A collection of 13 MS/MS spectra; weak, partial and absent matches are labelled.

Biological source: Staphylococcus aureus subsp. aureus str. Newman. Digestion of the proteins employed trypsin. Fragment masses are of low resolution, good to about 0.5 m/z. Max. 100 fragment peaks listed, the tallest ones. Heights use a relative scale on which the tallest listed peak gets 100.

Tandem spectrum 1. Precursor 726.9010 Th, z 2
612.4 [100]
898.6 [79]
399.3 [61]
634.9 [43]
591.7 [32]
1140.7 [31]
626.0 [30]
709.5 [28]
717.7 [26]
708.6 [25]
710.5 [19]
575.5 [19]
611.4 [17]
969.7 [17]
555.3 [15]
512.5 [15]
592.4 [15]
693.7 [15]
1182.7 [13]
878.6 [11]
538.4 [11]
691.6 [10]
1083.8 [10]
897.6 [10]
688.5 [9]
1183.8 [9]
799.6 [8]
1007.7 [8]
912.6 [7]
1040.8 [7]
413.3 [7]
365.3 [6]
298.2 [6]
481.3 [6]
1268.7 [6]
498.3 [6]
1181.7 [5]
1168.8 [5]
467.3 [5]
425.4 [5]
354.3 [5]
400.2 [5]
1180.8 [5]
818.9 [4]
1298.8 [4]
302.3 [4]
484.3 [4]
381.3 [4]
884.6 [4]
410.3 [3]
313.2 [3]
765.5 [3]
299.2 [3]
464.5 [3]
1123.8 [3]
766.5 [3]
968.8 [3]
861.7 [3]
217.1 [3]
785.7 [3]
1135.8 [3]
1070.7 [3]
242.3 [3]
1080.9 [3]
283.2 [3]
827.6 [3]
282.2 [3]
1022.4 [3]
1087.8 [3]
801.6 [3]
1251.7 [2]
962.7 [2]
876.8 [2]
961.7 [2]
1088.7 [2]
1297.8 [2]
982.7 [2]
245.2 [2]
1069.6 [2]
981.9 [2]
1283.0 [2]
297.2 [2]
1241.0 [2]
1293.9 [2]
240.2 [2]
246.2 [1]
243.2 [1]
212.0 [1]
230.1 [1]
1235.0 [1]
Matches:
- AIQGNAPLLEQYK[Label:13C(6)15N(2)]	firm
Mods: a heavy SILAC label on K13 | Chemical formula: C59[13C]6H105N15[15N]2O20 | Backbone bonds with an ion: 12 of 12 | Protein: Type I restriction enzyme endonuclease subunit (hsdR, A0A0H3K5Q7) | Protein positions: 349-361 | Organism: Staphylococcus aureus
What each peak is:
y4 575.5
y5 688.5
y6 801.6
y7 898.6
y8 969.7
y9 1083.8
y10 1140.7
y11 1268.7
y11 2+ 634.9
y12 2+ 691.6
b3 313.2
b5 484.3
b6 555.3
b8 765.5
b9 878.6
b10 1007.7
b11 1135.8
b12 1298.8
y10-NH3 1123.8
y11-NH3 1251.7
y11-H2O 2+ 626.0
b5-NH3 467.3
b6-NH3 538.4

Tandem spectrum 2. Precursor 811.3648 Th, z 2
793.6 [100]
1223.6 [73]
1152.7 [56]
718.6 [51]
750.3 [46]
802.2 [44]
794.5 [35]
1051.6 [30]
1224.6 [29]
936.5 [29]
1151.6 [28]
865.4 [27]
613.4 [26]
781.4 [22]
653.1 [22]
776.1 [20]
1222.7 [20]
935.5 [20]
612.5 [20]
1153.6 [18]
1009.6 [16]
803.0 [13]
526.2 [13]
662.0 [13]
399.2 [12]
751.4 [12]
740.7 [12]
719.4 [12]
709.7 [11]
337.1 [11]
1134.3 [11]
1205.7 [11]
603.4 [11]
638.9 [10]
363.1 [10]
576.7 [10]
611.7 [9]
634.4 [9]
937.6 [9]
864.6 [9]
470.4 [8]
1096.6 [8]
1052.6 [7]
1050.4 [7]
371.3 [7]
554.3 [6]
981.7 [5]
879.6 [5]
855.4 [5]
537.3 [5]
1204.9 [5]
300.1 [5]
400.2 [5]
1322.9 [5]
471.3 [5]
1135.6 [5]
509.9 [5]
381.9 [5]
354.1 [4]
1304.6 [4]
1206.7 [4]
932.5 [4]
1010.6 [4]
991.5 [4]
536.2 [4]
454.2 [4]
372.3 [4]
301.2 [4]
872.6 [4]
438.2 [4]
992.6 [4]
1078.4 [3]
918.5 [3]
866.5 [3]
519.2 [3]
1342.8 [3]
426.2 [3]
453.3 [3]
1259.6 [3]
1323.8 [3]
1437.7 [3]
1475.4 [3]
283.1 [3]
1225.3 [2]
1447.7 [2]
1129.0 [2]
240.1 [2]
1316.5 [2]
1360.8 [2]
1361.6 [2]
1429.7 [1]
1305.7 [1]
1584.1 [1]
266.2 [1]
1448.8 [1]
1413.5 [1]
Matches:
- ANNVATDAN[Deamidated]HSYTSR	good
Mods: deamidation on N9 | Chemical formula: C65H100N22O27 | Backbone bonds with an ion: 14 of 14 | Protein: UPF0478 protein SAV1739 (SAV1739, Q99TC5) | Protein positions: 146-160 | Organism: Staphylococcus aureus
What each peak is:
y3 363.1
y4 526.2
y5 613.4
y6 750.3
y7 865.4
y8 936.5
y9 1051.6
y10 1152.7
y11 1223.6
y11 2+ 612.5
y12 2+ 662.0
y13 2+ 718.6
y14 2+ 776.1
b3 300.1
b4 399.2
b5 470.4
b9 872.6
b10 1009.6
b11 1096.6
b12 1259.6
b13 1360.8
b14 1447.7
y8-H2O 918.5
y10-NH3 1135.6
y11-H2O 1205.7
y11-H2O 2+ 603.4
y12-H2O 1304.6
y12-H2O 2+ 653.1
b3-NH3 283.1
b5-NH3 453.3
b6-NH3 554.3
b9-NH3 855.4
b10-H2O 991.5
b11-H2O 1078.4
b13-H2O 1342.8
b14-H2O 1429.7
a4 371.3
parent-H2O 2+ 802.2
b4 M+1 400.2
y6 M+1 751.4
y7 M+1 866.5
y8 M+1 937.6
b10 M+1 1010.6
y9 M+1 1052.6
y10 M+1 1153.6
y11-H2O M+1 1206.7
y11 M+1 1224.6
b13 M+1 1361.6
b14 M+1 1448.8

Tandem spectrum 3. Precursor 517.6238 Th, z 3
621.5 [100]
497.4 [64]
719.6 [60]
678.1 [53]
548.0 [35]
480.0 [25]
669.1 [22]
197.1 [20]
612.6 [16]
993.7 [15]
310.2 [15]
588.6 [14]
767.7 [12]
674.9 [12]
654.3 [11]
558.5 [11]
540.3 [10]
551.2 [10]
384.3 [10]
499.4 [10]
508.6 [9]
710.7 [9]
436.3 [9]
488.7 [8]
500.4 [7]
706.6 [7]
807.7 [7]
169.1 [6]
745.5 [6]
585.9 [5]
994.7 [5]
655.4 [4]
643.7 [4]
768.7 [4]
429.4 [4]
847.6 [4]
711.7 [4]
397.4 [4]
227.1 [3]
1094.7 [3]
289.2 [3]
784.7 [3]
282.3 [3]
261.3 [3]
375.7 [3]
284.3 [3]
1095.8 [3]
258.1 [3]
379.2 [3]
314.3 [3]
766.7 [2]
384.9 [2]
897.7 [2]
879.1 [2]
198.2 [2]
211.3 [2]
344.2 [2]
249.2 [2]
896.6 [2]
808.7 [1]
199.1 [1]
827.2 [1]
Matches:
- [Delta:H(2)C(2)]-LGIFTPELEQLHK	fair
What each peak is:
y2 284.3
y3 397.4
y5 654.3
y6 767.7
y7 896.6
y8 993.7
y8 2+ 497.4
y9 1094.7
y9 2+ 548.0
y10 2+ 621.5
y11 2+ 678.1
y12 2+ 706.6
b2 197.1
b3 310.2
b5 558.5
b7 784.7
b8 897.7
y3-H2O 379.2
y10-H2O 2+ 612.6
y11-H2O 2+ 669.1
b5-H2O 540.3
a2 169.1
a3 282.3
a4 429.4
y6 M+1 768.7
y8 M+1 994.7
y9 M+1 1095.8

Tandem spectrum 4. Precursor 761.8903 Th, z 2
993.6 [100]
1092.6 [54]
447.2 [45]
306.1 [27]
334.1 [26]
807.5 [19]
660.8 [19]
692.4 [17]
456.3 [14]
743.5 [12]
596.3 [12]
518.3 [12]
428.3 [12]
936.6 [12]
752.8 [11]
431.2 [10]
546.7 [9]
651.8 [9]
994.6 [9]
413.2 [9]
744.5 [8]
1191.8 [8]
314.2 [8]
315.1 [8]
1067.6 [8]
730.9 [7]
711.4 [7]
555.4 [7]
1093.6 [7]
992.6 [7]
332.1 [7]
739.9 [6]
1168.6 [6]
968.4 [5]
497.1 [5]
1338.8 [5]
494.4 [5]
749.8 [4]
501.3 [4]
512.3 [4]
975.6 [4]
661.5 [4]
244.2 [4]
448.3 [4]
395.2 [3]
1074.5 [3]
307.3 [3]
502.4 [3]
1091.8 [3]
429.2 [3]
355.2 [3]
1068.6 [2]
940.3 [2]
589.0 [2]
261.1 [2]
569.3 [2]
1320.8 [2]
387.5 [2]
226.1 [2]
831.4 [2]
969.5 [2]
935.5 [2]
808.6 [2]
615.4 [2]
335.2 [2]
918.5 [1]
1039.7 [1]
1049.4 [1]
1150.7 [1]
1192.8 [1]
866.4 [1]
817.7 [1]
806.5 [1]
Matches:
- TTEVVGEDHVTGIR[Label:13C(6)15N(4)]	firm
Mods: a heavy SILAC label on R14 | Chemical formula: C57[13C]6H105N15[15N]4O24 | Backbone bonds with an ion: 11 of 13 | Protein: Alkyl hydroperoxide reductase subunit F (ahpF, P66012) | Protein positions: 404-417 | Organism: Staphylococcus aureus
What each peak is:
y3 355.2
y4 456.3
y5 555.4
y6 692.4
y7 807.5
y8 936.6
y9 993.6
y10 1092.6
y10 2+ 546.7
y11 1191.8
y11 2+ 596.3
y13 2+ 711.4
b3 332.1
b4 431.2
b8 831.4
b9 968.4
b10 1067.6
b11 1168.6
b13 1338.8
y8-H2O 918.5
y9-H2O 975.6
y12-H2O 2+ 651.8
b3-H2O 314.2
b4-H2O 413.2
b5-H2O 512.3
b6-H2O 569.3
y12 2+ or b13-H2O 2+ 660.8
parent-H2O 2+ 752.8
y7 M+1 808.6
b9 M+1 969.5
y9 M+1 994.6
b10 M+1 1068.6
y10 M+1 1093.6
y11 M+1 1192.8

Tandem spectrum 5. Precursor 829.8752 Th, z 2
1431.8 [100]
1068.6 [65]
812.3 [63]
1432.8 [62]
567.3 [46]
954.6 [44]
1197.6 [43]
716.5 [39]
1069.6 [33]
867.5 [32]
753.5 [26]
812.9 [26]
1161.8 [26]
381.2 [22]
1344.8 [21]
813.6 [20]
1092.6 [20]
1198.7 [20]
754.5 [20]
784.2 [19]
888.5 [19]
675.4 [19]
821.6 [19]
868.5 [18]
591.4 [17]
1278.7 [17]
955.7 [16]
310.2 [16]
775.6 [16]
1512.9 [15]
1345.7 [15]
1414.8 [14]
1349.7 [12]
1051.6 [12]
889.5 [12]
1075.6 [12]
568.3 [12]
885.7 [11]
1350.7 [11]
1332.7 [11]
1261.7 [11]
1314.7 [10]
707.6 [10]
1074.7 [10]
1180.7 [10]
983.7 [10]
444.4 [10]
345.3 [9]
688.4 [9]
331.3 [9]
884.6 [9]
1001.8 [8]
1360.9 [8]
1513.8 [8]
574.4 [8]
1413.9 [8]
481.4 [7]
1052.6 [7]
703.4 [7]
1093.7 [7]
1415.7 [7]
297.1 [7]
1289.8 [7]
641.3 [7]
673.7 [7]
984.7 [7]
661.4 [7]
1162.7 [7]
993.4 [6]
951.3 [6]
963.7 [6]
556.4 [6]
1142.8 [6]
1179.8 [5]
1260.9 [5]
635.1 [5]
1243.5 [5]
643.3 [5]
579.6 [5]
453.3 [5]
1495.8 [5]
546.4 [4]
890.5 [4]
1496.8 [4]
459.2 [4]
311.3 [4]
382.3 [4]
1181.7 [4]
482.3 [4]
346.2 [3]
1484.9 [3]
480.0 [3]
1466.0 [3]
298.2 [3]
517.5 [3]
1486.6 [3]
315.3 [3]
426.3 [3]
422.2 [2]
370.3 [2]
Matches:
- [Carbamidomethyl]-GISFENSNGEWAYK	tentative
What each peak is:
y2 310.2
y3 381.2
y4 567.3
y6 753.5
y7 867.5
y8 954.6
y9 1068.6
y10 1197.6
y11 1344.8
y12 1431.8
y12 2+ 716.5
b3 315.3
b5 591.4
b10 1092.6
b11 1278.7
b12 1349.7
y9-NH3 1051.6
b4-H2O 444.4
b5-NH3 574.4
b6-NH3 688.4
b8-H2O 888.5
b10-NH3 1075.6
b11-NH3 1261.7
b12-NH3 1332.7
b13-NH3 1495.8
y3 M+1 382.3
y4 M+1 568.3
y7 M+1 868.5
y8 M+1 955.7
y9-NH3 M+1 1052.6
y9 M+1 1069.6
b10 M+1 1093.7
y10 M+1 1198.7
y11 M+1 1345.7
b12 M+1 1350.7
y12 M+1 1432.8
b13-NH3 M+1 1496.8

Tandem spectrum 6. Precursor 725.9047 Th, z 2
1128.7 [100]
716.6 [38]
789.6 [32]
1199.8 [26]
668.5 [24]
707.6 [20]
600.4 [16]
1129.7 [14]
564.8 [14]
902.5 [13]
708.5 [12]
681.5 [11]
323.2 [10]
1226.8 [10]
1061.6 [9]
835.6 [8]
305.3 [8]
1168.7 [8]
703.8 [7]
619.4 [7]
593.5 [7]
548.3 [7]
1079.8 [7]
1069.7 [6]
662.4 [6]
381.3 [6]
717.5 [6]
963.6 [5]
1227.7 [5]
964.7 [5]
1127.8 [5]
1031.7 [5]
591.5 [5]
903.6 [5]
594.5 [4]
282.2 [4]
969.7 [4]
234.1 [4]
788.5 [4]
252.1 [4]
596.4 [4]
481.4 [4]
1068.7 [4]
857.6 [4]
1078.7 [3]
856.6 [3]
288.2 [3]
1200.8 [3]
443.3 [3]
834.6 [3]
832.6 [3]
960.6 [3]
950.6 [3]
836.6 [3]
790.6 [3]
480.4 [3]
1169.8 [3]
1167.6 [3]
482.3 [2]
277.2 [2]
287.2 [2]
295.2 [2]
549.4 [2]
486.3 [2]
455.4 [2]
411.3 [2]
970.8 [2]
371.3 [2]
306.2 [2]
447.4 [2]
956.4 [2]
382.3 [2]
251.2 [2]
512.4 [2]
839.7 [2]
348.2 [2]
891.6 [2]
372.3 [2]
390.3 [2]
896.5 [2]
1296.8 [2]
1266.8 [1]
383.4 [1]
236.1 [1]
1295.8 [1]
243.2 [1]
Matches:
- DK[Label:13C(6)15N(2)]APEIGLATVYR[Label:13C(6)15N(4)]	firm
Mods: a heavy SILAC label on K2 and a heavy SILAC label on R13 | Chemical formula: C52[13C]12H105N11[15N]6O20 | Backbone bonds with an ion: 9 of 12 | Protein: Iron uptake regulatory protein (NWMN_1406, A0A0H3KGM3) | Protein positions: 49-61 | Organism: Staphylococcus aureus
What each peak is:
y2 348.2
y4 548.3
y5 619.4
y7 789.6
y8 902.5
y9 1031.7
y10 1128.7
y10 2+ 564.8
y11 1199.8
y11 2+ 600.4
y12 2+ 668.5
b2 252.1
b3 323.2
b6 662.4
b8 832.6
b9 903.6
b2-H2O 234.1
b3-H2O 305.3
a3 295.2
parent-H2O 2+ 716.6
y7 M+1 790.6
y10 M+1 1129.7
y11 M+1 1200.8

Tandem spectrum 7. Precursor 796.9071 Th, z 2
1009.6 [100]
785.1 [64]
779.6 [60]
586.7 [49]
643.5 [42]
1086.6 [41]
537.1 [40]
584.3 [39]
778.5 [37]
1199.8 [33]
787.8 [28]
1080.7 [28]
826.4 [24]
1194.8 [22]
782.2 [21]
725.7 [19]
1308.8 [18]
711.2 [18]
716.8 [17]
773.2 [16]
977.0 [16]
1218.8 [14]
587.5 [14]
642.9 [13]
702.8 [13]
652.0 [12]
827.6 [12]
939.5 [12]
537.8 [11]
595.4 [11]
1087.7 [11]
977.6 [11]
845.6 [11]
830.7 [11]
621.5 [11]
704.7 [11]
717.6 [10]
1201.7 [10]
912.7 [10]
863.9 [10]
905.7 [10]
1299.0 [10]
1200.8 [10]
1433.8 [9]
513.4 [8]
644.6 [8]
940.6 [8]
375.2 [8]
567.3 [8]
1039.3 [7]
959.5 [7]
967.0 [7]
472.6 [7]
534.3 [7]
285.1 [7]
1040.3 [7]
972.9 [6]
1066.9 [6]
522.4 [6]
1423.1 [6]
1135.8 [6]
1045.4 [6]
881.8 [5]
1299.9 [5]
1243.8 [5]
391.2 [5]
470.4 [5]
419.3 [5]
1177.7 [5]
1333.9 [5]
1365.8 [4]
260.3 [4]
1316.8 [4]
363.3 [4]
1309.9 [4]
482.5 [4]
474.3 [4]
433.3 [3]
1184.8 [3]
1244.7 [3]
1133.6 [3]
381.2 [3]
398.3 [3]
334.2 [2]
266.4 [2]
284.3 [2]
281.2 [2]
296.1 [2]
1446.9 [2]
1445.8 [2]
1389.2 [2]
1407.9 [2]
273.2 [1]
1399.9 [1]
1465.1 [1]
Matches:
- [Carbamidomethyl]-INNNAPYQFVDIK	good
Mods: carbamidomethylation on the N-terminus | Chemical formula: C72H109N19O22 | Backbone bonds with an ion: 10 of 12 | Protein: UDP-N-acetylglucosamine 1-carboxyvinyltransferase 2 (murA2, P65456) | Protein positions: 285-297 | Organism: Staphylococcus aureus
What each peak is:
y2 260.3
y4 474.3
y5 621.5
y7 912.7
y8 1009.6
y9 1080.7
y10 1194.8
y11 1308.8
b4 513.4
b5 584.3
b10 1218.8
b12 1446.9
y10-NH3 1177.7
b5-NH3 567.3
b10-NH3 1201.7
b11-NH3 1316.8
y11 M+1 1309.9

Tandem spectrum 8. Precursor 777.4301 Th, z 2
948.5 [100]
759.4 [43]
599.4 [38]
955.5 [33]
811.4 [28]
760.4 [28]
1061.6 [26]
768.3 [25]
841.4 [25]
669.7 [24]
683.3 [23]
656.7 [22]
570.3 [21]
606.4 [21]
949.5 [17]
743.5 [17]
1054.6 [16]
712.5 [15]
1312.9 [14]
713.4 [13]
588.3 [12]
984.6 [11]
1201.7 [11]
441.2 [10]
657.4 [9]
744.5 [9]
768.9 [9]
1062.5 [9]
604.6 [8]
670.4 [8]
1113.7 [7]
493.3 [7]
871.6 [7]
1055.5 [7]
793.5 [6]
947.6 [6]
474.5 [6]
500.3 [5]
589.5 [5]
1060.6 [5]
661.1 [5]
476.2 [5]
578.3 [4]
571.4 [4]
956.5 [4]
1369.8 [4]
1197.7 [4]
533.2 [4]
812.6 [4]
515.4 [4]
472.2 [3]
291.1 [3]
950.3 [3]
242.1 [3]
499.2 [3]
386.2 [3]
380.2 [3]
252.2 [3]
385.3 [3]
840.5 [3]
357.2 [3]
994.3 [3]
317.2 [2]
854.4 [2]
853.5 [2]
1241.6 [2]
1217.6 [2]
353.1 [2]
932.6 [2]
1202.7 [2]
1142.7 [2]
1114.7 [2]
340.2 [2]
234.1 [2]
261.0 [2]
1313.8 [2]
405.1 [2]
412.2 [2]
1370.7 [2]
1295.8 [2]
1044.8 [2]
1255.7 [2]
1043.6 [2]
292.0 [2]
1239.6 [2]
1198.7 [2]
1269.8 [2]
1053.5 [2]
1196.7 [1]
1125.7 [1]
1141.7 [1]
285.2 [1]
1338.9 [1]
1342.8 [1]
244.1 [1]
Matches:
- IQDK[Label:13C(6)15N(2)]IHQIEQQR[Label:13C(6)15N(4)]	firm
Mods: a heavy SILAC label on K4 and a heavy SILAC label on R12 | Chemical formula: C53[13C]12H110N16[15N]6O21 | Backbone bonds with an ion: 10 of 11 | Protein: Bifunctional protein PyrR (pyrR, A6QG99) | Protein positions: 49-60 | Organism: Staphylococcus aureus
What each peak is:
y3 441.2
y4 570.3
y5 683.3
y6 811.4
y7 948.5
y8 1061.6
y9 1197.7
y9 2+ 599.4
y10 1312.9
b2 242.1
b3 357.2
b4 493.3
b5 606.4
b6 743.5
b7 871.6
b8 984.6
b9 1113.7
b10 1241.6
b11 1369.8
y6-H2O 793.5
b3-NH3 340.2
b4-NH3 476.2
b5-H2O 588.3
b7-H2O 853.5
b7-NH3 854.4
a5 578.3
parent-H2O 2+ 768.3
y4 M+1 571.4
b6 M+1 744.5
y7 M+1 949.5
y8 M+1 1062.5
b9 M+1 1114.7
y9 M+1 1198.7
y10 M+1 1313.8
b11 M+1 1370.7

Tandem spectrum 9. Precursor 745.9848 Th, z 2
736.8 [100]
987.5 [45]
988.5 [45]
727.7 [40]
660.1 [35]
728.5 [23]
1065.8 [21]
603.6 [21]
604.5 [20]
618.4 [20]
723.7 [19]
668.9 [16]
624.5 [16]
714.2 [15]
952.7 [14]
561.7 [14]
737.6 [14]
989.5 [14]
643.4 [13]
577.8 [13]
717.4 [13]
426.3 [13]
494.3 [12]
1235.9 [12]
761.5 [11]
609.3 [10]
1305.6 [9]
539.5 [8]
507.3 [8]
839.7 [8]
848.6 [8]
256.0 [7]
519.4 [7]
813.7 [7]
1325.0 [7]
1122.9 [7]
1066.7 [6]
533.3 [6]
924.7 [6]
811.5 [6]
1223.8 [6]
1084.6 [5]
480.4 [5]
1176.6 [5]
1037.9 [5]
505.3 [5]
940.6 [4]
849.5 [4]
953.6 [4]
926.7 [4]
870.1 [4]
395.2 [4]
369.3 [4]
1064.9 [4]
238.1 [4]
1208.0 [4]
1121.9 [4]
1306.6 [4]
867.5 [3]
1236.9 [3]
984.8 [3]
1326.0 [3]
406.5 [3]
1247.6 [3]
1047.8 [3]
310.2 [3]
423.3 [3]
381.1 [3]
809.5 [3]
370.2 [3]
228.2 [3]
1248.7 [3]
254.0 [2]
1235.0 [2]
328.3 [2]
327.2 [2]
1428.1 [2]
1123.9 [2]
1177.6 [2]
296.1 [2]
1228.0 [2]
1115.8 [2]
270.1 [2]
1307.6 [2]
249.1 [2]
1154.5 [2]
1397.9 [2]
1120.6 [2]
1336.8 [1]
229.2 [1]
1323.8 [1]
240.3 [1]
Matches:
- R[Label:13C(6)15N(4)]PATAK[Label:13C(6)15N(2)]PVLLGITK[Label:13C(6)15N(2)]	firm
Mods: a heavy SILAC label on R1, a heavy SILAC label on K6 and a heavy SILAC label on K14 | Chemical formula: C49[13C]18H121N11[15N]8O17 | Backbone bonds with an ion: 8 of 13 | Protein: DNA-directed RNA polymerase subunit beta' (rpoC, P60284) | Protein positions: 1116-1129 | Organism: Staphylococcus aureus
What each peak is:
y3 369.3
y4 426.3
y5 539.5
y8 848.6
y9 984.8
y13 1325.0
b5 507.3
b6 643.4
b8 839.7
b9 952.7
b10 1065.8
b11 1122.9
b12 1235.9
b12 2+ 618.4
y2-H2O 238.1
b10-H2O 1047.8
b13-H2O 2+ 660.1
a9 924.7
parent-H2O 2+ 736.8
y8 M+1 849.5
b9 M+1 953.6
b10 M+1 1066.7
b11 M+1 1123.9
b12 M+1 1236.9
y13 M+1 1326.0

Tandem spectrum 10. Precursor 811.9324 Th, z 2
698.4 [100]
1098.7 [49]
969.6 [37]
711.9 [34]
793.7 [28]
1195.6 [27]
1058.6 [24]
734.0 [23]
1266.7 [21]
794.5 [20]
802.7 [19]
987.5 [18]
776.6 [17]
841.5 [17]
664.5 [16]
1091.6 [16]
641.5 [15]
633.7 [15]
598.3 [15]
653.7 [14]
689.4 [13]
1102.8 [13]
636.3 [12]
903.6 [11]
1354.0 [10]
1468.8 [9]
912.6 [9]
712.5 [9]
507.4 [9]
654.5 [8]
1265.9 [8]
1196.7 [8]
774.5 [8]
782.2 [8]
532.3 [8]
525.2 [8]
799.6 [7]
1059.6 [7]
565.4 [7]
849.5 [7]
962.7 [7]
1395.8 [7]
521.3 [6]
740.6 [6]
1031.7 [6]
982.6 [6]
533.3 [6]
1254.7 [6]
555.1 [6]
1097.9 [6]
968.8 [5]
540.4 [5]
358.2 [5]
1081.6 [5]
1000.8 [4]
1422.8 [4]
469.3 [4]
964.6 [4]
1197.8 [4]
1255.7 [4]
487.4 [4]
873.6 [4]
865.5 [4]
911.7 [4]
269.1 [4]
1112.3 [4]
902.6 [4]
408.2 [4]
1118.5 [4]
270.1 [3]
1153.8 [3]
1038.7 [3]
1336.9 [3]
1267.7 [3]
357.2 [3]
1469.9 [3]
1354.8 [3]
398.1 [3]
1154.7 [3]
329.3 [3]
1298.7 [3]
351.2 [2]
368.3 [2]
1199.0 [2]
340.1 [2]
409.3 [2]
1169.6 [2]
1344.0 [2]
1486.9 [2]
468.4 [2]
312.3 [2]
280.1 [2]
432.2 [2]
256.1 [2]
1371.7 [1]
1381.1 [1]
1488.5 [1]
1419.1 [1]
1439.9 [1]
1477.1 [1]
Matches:
- SIGVAHANVIEYVDK[Label:13C(6)15N(2)]	firm
Mods: a heavy SILAC label on K15 | Chemical formula: C66[13C]6H115N17[15N]2O23 | Backbone bonds with an ion: 12 of 14 | Protein: DegV domain-containing protein SAV1425 (SAV1425, P67370) | Protein positions: 226-240 | Organism: Staphylococcus aureus
What each peak is:
y4 532.3
y6 774.5
y7 873.6
y8 987.5
y9 1058.6
y10 1195.6
y10 2+ 598.3
y11 1266.7
y11 2+ 633.7
y13 1422.8
y13 2+ 711.9
b4 357.2
b6 565.4
b7 636.3
b9 849.5
b10 962.7
b11 1091.6
b12 1254.7
b13 1354.0
b14 1468.8
y3-H2O 351.2
a4 329.3
y9 M+1 1059.6
y10 M+1 1196.7
b12 M+1 1255.7
y11 M+1 1267.7
b13 M+1 1354.8
b14 M+1 1469.9

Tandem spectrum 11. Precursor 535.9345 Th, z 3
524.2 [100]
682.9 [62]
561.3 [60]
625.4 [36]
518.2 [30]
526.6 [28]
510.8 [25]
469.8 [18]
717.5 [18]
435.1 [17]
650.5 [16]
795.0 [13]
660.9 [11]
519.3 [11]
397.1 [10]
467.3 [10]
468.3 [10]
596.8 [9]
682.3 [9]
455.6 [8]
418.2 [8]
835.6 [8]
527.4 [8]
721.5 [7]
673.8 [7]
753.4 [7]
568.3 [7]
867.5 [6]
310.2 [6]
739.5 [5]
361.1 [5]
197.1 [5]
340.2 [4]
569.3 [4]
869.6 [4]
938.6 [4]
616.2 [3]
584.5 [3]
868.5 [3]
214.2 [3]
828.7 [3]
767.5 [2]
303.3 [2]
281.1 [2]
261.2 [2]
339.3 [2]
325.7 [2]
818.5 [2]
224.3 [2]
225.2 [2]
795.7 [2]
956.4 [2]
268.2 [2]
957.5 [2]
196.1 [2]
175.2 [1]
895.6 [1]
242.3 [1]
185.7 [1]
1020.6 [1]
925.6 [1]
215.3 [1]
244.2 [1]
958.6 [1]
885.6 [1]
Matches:
- QIDGATGQNAMNHIK[Label:13C(6)15N(2)]	firm
Mods: a heavy SILAC label on K15 | Chemical formula: C59[13C]6H108N20[15N]2O23S | Backbone bonds with an ion: 9 of 14
What each peak is:
y5 650.5
y6 721.5
y7 835.6
y7 2+ 418.2
y9 1020.6
y9 2+ 510.8
y10 2+ 561.3
y11 2+ 596.8
y12 2+ 625.4
y13 2+ 682.9
y14 2+ 739.5
b3-H2O 339.3
b3-NH3 340.2
b4-NH3 397.1
b5-H2O 467.3
b6-H2O 568.3
b8-H2O 753.4
b9-H2O 867.5
b10-H2O 2+ 469.8
b13-H2O 2+ 660.9
b14-H2O 2+ 717.5
a2 214.2

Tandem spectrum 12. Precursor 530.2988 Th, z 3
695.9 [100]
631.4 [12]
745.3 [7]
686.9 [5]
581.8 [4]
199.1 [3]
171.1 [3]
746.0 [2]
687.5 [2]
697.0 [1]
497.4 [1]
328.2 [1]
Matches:
- VVEVDQALLDK[Label:13C(6)15N(2)]WR[Label:13C(6)15N(4)]	good
Mods: a heavy SILAC label on K11 and a heavy SILAC label on R13 | Chemical formula: C59[13C]12H115N13[15N]6O21 | Backbone bonds with an ion: 4 of 12 | Protein: Isoleucine--tRNA ligase (ileS, A6QG93) | Protein positions: 787-799 | Organism: Staphylococcus aureus
What each peak is:
y9 2+ 581.8
y10 2+ 631.4
y11 2+ 695.9
y12 2+ 745.3
b2 199.1
b3 328.2
y11-H2O 2+ 686.9
a2 171.1

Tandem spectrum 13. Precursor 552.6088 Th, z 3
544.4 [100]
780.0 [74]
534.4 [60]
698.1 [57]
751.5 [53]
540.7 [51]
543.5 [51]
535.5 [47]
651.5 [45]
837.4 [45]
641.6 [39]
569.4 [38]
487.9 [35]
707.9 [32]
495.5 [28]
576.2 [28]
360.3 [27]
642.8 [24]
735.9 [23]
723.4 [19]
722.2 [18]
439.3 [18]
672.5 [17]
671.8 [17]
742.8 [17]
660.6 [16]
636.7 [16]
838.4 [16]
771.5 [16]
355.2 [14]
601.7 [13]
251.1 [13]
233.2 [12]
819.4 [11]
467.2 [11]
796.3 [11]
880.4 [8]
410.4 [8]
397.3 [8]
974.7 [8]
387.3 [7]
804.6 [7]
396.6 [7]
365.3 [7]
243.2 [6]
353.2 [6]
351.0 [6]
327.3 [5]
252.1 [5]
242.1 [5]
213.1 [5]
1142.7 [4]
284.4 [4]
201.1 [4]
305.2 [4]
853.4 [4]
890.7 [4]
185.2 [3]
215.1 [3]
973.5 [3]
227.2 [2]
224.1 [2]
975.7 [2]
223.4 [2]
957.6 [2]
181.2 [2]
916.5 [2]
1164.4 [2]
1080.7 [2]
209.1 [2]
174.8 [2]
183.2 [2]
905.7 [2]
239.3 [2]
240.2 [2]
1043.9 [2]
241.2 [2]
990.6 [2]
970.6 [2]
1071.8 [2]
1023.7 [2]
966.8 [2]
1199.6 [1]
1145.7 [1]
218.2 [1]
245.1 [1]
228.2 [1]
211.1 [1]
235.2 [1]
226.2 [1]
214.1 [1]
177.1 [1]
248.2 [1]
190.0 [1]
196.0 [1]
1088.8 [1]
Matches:
- PGSLVDIHNFTDANR	firm
Mods: none | Chemical formula: C71H110N22O24 | Backbone bonds with an ion: 11 of 14 | Protein: DNA-directed RNA polymerase subunit beta' (rpoC, P60284) | Protein positions: 1094-1108 | Organism: Staphylococcus aureus | Cleavage: one end was not made by the enzyme
What each peak is:
y3 360.3
y5 576.2
y6 723.4
y7 837.4
y8 2+ 487.9
y9 2+ 544.4
y10 2+ 601.7
y11 2+ 651.5
y12 2+ 707.9
y13 2+ 751.5
y14 2+ 780.0
b3 242.1
b4 355.2
b6 569.4
b9 2+ 467.2
b10 2+ 540.7
y8-NH3 957.6
b3-H2O 224.1
a4 327.3
b8 2+ or y7-H2O 2+ 410.4
b8 or y7-H2O 819.4
y7 M+1 838.4